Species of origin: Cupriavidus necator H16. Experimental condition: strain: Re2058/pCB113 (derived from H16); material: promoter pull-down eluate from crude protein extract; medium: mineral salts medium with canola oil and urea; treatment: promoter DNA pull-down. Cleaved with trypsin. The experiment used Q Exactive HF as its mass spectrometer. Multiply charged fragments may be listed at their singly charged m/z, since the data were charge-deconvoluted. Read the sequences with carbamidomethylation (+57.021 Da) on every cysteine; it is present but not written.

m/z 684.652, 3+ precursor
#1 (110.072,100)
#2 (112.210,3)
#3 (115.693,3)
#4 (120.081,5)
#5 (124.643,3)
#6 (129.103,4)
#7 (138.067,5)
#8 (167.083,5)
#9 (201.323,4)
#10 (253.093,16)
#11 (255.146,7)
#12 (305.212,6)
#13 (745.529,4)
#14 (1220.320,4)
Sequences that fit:
1. HDEFAEGREPVEEAPSPR: toss-up
Neutral mass: 2050.934 Da
Interpreted peaks: 110.07 immonium H | 120.08 immonium F | 253.09 b2 | 255.15 y2-NH3